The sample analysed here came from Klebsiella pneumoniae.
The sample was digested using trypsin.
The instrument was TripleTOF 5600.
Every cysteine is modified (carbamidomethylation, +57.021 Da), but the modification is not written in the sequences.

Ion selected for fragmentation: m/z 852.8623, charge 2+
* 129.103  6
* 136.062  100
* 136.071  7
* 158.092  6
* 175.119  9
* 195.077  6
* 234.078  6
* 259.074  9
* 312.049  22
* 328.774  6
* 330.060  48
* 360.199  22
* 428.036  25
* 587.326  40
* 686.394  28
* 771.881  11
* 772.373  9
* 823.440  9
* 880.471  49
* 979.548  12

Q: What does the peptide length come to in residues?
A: It contains 16 residues.

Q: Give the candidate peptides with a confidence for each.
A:
  [-17.0265]-QM[+15.9949]GNS[+79.9663]EVGHVNLGAGR (confidence 99%)

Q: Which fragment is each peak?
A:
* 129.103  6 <?>
* 136.062  100 <?>
* 136.071  7 <?>
* 158.092  6 <y1-NH3>
* 175.119  9 <y1>
* 195.077  6 <b2-CH4SO>
* 234.078  6 <?>
* 259.074  9 <b2>
* 312.049  22 <?>
* 328.774  6 <?>
* 330.060  48 <?>
* 360.199  22 <y4>
* 428.036  25 <?>
* 587.326  40 <y6>
* 686.394  28 <y7>
* 771.881  11 <?>
* 772.373  9 <?>
* 823.440  9 <?>
* 880.471  49 <y9>
* 979.548  12 <y10>

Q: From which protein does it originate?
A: 2,3-bisphosphoglycerate-independent phosphoglycerate mutase (gpmM, A0AAW8AF86), residues 60 to 75 (other genes whose proteins hold it: 6).